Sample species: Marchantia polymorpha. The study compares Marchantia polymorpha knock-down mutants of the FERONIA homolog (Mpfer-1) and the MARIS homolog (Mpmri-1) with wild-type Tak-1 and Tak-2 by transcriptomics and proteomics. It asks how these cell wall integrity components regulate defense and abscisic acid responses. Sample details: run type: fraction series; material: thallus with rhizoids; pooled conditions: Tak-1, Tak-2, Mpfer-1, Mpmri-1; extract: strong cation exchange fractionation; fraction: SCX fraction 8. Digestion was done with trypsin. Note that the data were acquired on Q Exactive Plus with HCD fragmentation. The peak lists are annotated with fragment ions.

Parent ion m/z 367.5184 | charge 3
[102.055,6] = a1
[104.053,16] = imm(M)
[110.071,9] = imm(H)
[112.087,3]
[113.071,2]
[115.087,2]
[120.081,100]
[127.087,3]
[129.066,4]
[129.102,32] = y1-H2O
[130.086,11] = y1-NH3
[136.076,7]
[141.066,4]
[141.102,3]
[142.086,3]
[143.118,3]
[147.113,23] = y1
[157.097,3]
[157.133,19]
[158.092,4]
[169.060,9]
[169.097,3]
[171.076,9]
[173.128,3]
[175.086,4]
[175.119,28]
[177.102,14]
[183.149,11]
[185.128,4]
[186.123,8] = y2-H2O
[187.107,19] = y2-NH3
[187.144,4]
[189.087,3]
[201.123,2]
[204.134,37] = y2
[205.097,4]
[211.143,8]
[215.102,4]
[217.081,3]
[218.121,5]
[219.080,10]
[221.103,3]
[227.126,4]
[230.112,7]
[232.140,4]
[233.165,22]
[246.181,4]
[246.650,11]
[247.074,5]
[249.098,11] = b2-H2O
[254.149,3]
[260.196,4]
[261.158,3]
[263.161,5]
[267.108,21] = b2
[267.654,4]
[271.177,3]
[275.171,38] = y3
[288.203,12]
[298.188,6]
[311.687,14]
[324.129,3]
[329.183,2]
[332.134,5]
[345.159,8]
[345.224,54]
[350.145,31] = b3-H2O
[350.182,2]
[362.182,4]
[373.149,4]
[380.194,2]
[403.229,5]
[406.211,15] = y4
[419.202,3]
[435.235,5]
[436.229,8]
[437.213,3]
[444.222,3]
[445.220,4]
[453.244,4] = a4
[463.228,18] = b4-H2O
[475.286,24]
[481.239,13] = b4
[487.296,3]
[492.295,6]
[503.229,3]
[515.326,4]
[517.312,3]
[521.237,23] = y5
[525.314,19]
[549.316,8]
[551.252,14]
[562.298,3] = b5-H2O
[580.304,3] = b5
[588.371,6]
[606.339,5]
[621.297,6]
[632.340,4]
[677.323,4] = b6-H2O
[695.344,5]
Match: EHTLVN(deam)MAGK (99%)
Error: +0.2 ppm | Bonds covered: 7 of 9 | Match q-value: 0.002 | From protein: carbonic anhydrase (AXG93_1865s1160, A0A176WG83) | Organism: Marchantia polymorpha | Order not fixed by the main ion series: E1-H2, T3-L4